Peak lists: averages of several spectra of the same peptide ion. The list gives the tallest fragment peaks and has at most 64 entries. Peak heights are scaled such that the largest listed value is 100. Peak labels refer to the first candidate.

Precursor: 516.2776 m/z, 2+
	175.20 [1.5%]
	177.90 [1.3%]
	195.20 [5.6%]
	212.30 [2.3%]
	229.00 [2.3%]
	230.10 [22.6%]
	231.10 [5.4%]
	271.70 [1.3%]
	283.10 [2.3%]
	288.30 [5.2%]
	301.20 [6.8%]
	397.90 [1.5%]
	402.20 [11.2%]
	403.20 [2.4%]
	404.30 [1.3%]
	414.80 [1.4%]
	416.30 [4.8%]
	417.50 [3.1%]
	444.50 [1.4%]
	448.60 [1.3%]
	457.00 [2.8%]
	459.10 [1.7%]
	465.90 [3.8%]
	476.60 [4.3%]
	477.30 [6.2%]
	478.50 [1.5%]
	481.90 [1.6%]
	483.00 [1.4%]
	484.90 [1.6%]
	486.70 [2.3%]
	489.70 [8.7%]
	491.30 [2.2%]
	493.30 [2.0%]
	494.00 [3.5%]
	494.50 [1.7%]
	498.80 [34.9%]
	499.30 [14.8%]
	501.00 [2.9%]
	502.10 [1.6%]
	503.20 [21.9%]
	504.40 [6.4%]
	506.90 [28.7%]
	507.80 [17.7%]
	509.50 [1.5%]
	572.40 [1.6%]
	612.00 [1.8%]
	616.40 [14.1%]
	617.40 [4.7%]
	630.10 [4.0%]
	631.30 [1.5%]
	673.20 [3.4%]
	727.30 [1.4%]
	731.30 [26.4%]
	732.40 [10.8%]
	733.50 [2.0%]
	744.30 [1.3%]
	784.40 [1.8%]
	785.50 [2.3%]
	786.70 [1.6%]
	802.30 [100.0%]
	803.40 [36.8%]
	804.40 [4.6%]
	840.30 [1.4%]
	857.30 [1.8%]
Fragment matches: 230.10: b2 | 283.10: b3-H2O | 288.30: y2 | 301.20: b3 | 402.20: y3 | 403.20: y3 13C | 416.30: b4 | 465.90: y8^2 | 503.20: y4 | 504.40: y4 13C | 506.90: precursor-H2O^2 | 616.40: y5 | 617.40: y5 13C | 630.10: b6 | 731.30: y6 | 732.40: y6 13C | 785.50: y7-NH3 | 802.30: y7 | 803.40: y7 13C
Hits: {"TQADLTNLR": 0.99}
Backbone bonds with an ion: 7 of 8 | From protein: ADP-L-glycero-D-manno-heptose-6-epimerase (hldD, P67910) | Protein positions: 276-284

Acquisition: The biological material was derived from Escherichia coli. MS2 fragmentation method: CID. Fragment m/z values are accurate only to about 0.5.